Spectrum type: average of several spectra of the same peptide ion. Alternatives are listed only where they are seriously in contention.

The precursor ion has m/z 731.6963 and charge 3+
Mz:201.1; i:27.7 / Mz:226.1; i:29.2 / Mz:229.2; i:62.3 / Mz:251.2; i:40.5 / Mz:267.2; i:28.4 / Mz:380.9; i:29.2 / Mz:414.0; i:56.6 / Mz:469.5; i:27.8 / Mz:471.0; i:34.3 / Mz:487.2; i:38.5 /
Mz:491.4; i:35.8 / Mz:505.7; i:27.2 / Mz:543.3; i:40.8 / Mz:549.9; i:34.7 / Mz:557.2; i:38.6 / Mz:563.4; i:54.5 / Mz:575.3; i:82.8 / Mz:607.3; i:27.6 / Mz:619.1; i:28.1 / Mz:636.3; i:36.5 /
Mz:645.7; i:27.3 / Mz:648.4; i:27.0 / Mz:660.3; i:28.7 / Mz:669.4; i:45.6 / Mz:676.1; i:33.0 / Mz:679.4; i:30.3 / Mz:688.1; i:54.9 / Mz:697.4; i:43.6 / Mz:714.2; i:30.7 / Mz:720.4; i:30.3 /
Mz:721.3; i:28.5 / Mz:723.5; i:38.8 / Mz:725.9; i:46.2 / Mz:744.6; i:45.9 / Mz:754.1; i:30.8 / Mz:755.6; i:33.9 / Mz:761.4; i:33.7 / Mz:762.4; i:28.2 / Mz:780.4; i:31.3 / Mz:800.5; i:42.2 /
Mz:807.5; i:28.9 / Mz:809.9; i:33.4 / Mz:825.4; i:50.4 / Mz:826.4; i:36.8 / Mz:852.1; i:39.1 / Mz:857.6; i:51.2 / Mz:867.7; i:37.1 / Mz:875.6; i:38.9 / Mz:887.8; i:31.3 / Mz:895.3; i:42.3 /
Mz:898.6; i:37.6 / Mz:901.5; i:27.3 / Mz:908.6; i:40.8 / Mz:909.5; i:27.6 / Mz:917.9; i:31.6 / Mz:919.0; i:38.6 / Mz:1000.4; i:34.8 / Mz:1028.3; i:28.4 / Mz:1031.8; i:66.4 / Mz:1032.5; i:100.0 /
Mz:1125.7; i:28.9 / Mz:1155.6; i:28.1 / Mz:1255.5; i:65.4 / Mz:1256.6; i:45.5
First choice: MSDKIIHLTDDSFDTDVLK - 90%
Mods: none
Molecular formula: C95H153N23O34S
Share of listed intensity explained: 23%
Backbone bonds with an ion: 4 of 18
Protein: Thioredoxin 1 (trxA, P0AA25)
Protein's organism: Escherichia coli
Identified fragments:
* 575.3 = y5 or b5
* 1031.8 = y18++
* 1255.5 = y11
* 688.1 = y18+++
* 825.4 = b7
* 725.9 = prec-H2O+++
* 1256.6 = y11 13C
* 809.9 = y14++ or b14++
* 917.9 = b16++
* 660.3 = a6
* 469.5 = b8++
* 201.1 = b2-H2O

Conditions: The sample comes from Escherichia coli. Fragmentation was carried out by HCD. MS2 resolution: low (0.5 m/z tolerance).